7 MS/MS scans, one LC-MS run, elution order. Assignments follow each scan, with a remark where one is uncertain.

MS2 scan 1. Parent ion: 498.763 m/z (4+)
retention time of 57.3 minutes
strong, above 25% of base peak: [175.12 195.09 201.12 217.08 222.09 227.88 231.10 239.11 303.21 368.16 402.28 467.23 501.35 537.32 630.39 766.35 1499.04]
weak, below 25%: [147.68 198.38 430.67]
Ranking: {"THEVQQMVRHDEVVKR isolated at M+1": "confident, 99%"}
Molecular formula: C83H139N29O26S
Calculated mass: 1990.0167 Da
Matched intensity: 50%
Bonds covered: 8 of 15
From protein: Uncharacterized protein (LtaPh_2007100, A0A640KFB2)
Organism: Leishmania tarentolae
Fragment matches: 239.11 = b2; 175.12 = y1; 402.28 = y3; 368.16 = b3; 467.23 = b4; 630.39 = y5; 303.21 = y2; 501.35 = y4

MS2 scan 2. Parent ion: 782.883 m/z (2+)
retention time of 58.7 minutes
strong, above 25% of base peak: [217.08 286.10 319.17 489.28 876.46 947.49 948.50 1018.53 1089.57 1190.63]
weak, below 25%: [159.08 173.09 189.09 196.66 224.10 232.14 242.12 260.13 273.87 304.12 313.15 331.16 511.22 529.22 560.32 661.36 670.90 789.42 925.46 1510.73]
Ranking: {"SESATAAASQTAGISGR": "confident, 99%"}
Molecular formula: C61H105N21O27
Calculated mass: 1563.7489 Da
Matched intensity: 81%
Bonds covered: 13 of 16
From protein: Uncharacterized protein (LtaPh_1507700, A0A640KDV4)
Organism: Leishmania tarentolae
Fragment matches: 876.46 = y9; 947.49 = y10; 1018.53 = y11; 217.08 = b2; 1089.57 = y12; 319.17 = y3; 286.10 = b3-H2O; 489.28 = y5; 1190.63 = y13; 661.36 = y7; 304.12 = b3; 232.14 = y2; 560.32 = y6; 260.13 = int(SAT); 189.09 = a2; 789.42 = y8; 242.12 = int(SAT-H2O); 173.09 = int(AT); 529.22 = b6-H2O; 159.08 = int(SA)

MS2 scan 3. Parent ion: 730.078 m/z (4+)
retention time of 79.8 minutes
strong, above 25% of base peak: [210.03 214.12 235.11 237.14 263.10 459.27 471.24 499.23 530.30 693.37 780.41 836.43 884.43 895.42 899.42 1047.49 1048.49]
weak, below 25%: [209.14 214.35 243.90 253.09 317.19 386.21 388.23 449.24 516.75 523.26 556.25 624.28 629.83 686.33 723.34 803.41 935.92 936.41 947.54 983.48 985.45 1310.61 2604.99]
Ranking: {"DFVHGGSIAYPHM(+15.99)QGSGGAHDSYAAAAAR": "fairly confident, 85%"}
Molecular formula: C125H181N39O41S
Calculated mass: 2916.2998 Da
Matched intensity: 70%
Bonds covered: 13 of 28
From protein: Uncharacterized protein (LtaPh_2719700, A0A640KKQ5)
Organism: Leishmania tarentolae
Fragment matches: 895.42 = y9; 780.41 = y8; 263.10 = b2; 530.30 = y6; 235.11 = a2; 459.27 = y5; 884.43 = b9; 499.23 = b4; 693.37 = y7; 214.12 = int(AAA); 471.24 = a4; 237.14 = int(VH); 1048.49 = b10 iso1; 1047.49 = b10; 556.25 = b5; 317.19 = y3; 253.09 = int(HD); 388.23 = y4; 624.28 = y19+++; 516.75 = y10++; 935.92 = y19++; 209.14 = int(VH-CO)

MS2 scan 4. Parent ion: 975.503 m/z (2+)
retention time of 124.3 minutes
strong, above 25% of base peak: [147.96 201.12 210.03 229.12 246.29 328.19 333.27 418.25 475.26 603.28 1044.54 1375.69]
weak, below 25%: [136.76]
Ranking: {"EVVFVTTENDQGLASALR isolated at M+1": "fairly confident, 90%"}
Molecular formula: C84H137N23O30
Calculated mass: 1947.9902 Da
Matched intensity: 60%
Bonds covered: 5 of 17
From protein: Uncharacterized protein (LtaPh_1612200, A0A640KCQ4)
Organism: Leishmania tarentolae
Fragment matches: 1375.69 = y13; 328.19 = b3; 229.12 = b2; 1044.54 = y10; 201.12 = a2; 475.26 = b4

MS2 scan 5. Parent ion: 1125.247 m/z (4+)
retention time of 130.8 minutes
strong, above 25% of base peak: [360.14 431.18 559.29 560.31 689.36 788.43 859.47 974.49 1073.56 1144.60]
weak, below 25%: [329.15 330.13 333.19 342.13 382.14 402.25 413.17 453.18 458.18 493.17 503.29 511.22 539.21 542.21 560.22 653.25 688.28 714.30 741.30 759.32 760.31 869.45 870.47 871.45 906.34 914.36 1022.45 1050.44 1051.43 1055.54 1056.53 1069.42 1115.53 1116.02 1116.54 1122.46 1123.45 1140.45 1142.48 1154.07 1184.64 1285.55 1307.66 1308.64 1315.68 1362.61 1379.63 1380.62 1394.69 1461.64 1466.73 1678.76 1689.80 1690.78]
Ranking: {"TEEAEQAM(+15.99)YAPYYDNPYHPWKDEGEASYAVDAVEGTVQR isolated at M+2": "confident, 98%"}
Molecular formula: C198H279N49O70S
Calculated mass: 4494.9499 Da
Matched intensity: 68%
Bonds covered: 19 of 38
From protein: Large ribosomal subunit protein uL4m (LtaPh_1112600, A0A640KBE3)
Organism: Leishmania tarentolae
Fragment matches: 974.49 = y9; 560.31 = y5; 689.36 = y6; 1073.56 = y10; 859.47 = y8; 788.43 = y7; 1144.60 = y11; 360.14 = b3; 431.18 = b4; 560.22 = b5; 382.14 = int(AM(+15.99)Y); 759.32 = b7; 1056.53 = y10-NH3; 542.21 = b5-H2O; 1140.45 = b10; 1069.42 = b9; 329.15 = int(AEQ); 688.28 = b6; 741.30 = b7-H2O; 1307.66 = y12; 906.34 = b8; 503.29 = y4; 1394.69 = y13; 1678.76 = y29++; 539.21 = int(PYYD); 330.13 = int(EEA); 413.17 = b4-H2O; 402.25 = y3; 342.13 = b3-H2O

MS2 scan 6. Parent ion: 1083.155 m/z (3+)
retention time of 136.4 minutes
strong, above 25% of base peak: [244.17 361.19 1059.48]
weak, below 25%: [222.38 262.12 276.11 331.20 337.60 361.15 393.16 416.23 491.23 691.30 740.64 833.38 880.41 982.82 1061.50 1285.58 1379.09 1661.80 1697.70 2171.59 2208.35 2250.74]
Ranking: {"VNFMWWYEMSDARDATALPEAAAEC(+57.02)SPK isolated at M+1": "fairly confident, 90%"}
Molecular formula: C143H208N36O45S3
Calculated mass: 3245.4256 Da
Matched intensity: 58%
Bonds covered: 7 of 27
From protein: Uncharacterized protein (LtaPh_3001100, A0A640KMV1)
Organism: Leishmania tarentolae
Fragment matches: 1059.48 = y10; 361.19 = b3; 244.17 = y2; 833.38 = y8; 491.23 = y4; 262.12 = int(NF); 393.16 = int(NFM); 691.30 = y6; 331.20 = y3

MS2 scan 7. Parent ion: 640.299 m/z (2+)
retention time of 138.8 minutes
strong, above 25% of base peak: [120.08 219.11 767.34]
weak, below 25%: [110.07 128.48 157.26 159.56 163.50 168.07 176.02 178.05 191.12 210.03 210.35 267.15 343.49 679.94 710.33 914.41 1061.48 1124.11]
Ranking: {"AFFFGSFFN(-17.03)GR": "doubtful, 35%"}
Fragment matches: 120.08 = imm F; 767.34 = y7; 219.11 = b2; 914.41 = y8; 191.12 = a2; 1061.48 = y9; 710.33 = y6

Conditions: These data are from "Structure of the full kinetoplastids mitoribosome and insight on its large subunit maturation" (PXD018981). The study's record names Leishmania tarentolae and Trypanosoma cruzi cruzi. Protease used: trypsin. Analysis was carried out on Q Exactive.